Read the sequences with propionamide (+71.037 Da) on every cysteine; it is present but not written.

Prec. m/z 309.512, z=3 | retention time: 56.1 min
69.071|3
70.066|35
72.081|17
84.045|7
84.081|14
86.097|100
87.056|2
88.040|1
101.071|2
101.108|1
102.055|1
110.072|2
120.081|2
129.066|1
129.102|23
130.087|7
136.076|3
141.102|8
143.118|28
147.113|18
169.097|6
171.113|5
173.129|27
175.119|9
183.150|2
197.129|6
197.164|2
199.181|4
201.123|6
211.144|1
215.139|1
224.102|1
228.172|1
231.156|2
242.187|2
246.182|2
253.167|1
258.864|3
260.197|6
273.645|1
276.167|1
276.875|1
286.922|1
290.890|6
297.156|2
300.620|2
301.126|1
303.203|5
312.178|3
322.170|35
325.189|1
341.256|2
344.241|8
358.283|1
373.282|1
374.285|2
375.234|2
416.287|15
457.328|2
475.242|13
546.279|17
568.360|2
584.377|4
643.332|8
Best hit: GLIPAYHR - 0.99
Modifications: none
Molecular formula: C43H67N13O10
Calculated monoisotopic mass: 925.5134 Da
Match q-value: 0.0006
Protein match: Nicotinamide/nicotinic acid mononucleotide adenylyltransferase 1 (NMNAT1, Q9HAN9)
Location: 59-66
Protein's organism: Homo sapiens
Explained peaks: 70.066 [imm. P], 86.097 [imm. L/I], 110.072 [imm. H], 136.076 [imm. Y], 141.102 [PA-28 internal], 143.118 [a2], 169.097 [PA internal], 171.113 [b2], 175.119 [y1], 183.150 [IP-28 internal], 211.144 [IP internal], 273.645 [y4^2], 312.178 [y2], 322.170 [y5^2], 475.242 [y3], 546.279 [y4], 643.332 [y5]

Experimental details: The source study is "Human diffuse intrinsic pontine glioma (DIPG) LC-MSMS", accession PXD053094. In terms of species, the sample is from Homo sapiens. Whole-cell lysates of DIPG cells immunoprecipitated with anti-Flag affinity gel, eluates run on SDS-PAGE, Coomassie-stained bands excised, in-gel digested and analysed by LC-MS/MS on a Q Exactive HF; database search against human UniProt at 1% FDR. The proteins underwent trypsin digestion. Instrument: Q Exactive HF, HCD.